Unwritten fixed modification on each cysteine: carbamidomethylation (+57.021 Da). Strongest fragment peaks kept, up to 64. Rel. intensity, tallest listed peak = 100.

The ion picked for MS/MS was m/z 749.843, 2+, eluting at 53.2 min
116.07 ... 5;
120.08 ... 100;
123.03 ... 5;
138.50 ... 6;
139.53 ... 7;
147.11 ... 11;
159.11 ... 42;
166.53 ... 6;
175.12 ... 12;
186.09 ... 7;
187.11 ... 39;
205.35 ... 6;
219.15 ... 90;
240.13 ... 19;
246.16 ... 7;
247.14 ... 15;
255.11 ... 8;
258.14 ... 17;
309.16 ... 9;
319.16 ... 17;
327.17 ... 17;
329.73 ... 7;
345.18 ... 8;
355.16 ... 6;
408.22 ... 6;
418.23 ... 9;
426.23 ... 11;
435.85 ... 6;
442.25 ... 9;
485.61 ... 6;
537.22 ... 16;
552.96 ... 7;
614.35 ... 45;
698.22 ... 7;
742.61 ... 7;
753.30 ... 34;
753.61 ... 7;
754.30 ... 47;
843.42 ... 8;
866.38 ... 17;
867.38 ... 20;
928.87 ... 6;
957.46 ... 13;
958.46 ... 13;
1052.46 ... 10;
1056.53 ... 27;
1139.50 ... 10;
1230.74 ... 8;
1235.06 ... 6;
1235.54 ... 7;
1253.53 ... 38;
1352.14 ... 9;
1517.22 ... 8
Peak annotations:
120.08: imm F
175.12: y1+
219.15: a2+
246.16: y2+
247.14: b2+
537.22: y4+
753.30: y6+
866.38: y7+
1253.53: b12+
Sequences that fit:
1. FVGGSGQISECMAR | 90%
Formula: C61H99N19O21S2; Calculated monoisotopic mass: 1497.6704 Da; Intensity explained: 37%; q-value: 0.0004; Protein match: Amine oxidase (mao, A0A671TPY8); Position in protein: 261-274; Precursor neutral mass: 1497.671 Da; Order taken from the database: F1-V2, G3-Q7, S9-E10, C11-M12

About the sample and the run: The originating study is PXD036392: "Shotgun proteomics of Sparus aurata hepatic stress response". Source species: Sparus aurata. Sample conditions: material: liver; trial: hypoxia; time: 48 h. Digestion protease: trypsin. Instrument of acquisition: Q Exactive.